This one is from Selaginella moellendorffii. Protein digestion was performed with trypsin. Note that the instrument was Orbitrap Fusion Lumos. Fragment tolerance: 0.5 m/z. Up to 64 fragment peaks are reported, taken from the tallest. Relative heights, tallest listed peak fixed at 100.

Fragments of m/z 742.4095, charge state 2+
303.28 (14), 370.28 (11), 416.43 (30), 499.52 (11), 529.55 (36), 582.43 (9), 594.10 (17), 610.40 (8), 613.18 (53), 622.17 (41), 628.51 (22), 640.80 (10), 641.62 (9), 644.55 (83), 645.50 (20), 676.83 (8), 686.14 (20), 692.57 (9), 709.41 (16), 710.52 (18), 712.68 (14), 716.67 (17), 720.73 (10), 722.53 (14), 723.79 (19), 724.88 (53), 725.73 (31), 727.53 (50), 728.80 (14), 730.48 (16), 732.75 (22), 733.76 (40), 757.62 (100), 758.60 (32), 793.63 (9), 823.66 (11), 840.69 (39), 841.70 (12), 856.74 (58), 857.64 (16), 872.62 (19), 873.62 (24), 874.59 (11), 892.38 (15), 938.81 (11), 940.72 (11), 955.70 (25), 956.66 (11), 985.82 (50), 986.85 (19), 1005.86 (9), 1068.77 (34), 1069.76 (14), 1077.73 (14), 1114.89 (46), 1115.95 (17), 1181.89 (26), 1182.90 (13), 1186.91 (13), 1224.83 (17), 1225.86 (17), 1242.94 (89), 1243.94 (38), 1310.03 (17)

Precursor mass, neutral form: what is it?
From (m/z − 1.00728) × 2 we get 1482.804 Da.

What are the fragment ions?
303.28 [y2 +QR]; 416.43 [y3 +L]; 529.55 [y4 +L]; 644.55 [y5 +D]; 757.62 [y6 +L]; 856.74 [y7 +V]; 985.82 [y8 +E]; 1114.89 [y9 +E]; 1242.94 [y10 +Q]; 622.17 [y10(2+)]; 686.14 [y11(2+) +Q]; 370.28 [b3 +LQQ]; 499.52 [b4 +E]; 628.51 [b5 +E]; 727.53 [b6 +V]; 840.69 [b7 +L]; 955.70 [b8 +D]; 1068.77 [b9 +L]; 1181.89 [b10 +L]; 1310.03 [b11 +Q]; 1224.83 [y10-H2O]; 610.40 [b5-H2O]; 710.52 [b6-NH3]; 823.66 [b7-NH3]; 733.76 [parent-H2O(2+)]; 645.50 [y5 M+1]; 758.60 [y6 M+1]; 841.70 [b7 M+1]; 857.64 [y7 M+1]; 956.66 [b8 M+1]; 986.85 [y8 M+1]; 1069.76 [b9 M+1]; 1115.95 [y9 M+1]; 1182.90 [b10 M+1]; 1243.94 [y10 M+1]

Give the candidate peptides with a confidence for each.
LQQEEVLDLLQR
How sure: 0.99

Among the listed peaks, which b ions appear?
b3, b4, b5, b6, b7, b8, b9, b10 and b11.